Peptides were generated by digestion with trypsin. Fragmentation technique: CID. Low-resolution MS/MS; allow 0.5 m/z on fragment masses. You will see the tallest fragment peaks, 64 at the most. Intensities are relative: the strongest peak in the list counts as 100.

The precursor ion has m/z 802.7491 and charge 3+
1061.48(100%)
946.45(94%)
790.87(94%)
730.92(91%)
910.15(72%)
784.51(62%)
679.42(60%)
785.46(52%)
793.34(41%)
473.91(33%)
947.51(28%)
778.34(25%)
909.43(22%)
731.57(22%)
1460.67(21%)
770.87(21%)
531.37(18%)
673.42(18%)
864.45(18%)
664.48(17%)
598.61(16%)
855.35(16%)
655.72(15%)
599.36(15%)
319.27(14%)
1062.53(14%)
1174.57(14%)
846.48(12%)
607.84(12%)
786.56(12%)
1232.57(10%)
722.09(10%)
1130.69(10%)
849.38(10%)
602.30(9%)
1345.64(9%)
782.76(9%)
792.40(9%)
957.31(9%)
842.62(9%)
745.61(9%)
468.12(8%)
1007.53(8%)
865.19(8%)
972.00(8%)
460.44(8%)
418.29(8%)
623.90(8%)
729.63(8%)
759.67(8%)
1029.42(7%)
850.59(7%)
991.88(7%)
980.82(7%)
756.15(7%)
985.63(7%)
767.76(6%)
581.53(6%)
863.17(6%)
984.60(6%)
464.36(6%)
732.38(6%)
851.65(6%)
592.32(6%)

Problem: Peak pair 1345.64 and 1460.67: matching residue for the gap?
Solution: That is a gap of 115.03, so it matches aspartate (D) (residue mass 115.03).

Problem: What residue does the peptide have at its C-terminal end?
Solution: K (lysine).

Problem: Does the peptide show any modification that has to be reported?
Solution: No.

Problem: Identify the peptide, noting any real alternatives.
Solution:
1. VVKGTIMLDSSTIDPAVSQDMAK (99%)

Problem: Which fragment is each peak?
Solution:
- y4, 464.36
- y5, 592.32
- y6, 679.42
- y7, 778.34
- y8, 849.38
- y9, 946.45
- y9²⁺, 473.91
- y10, 1061.48
- y10²⁺, 531.37
- y11, 1174.57
- y15²⁺, 782.76
- b6, 598.61
- b7, 729.63
- b8, 842.62
- b12, 1232.57
- b13, 1345.64
- b14, 1460.67
- b14²⁺, 730.92
- b17²⁺, 864.45
- b19²⁺, 972.00
- b20²⁺, 1029.42
- b22²⁺, 1130.69
- b12-H2O²⁺, 607.84
- b13-H2O²⁺, 664.48
- b14-H2O²⁺, 722.09
- b17-H2O²⁺, 855.35
- b15-NH3²⁺ or b15-H2O²⁺, 770.87
- y9 isotope, 947.51
- y10 isotope, 1062.53

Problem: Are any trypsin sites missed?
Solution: 1, on the C-terminal side of K3.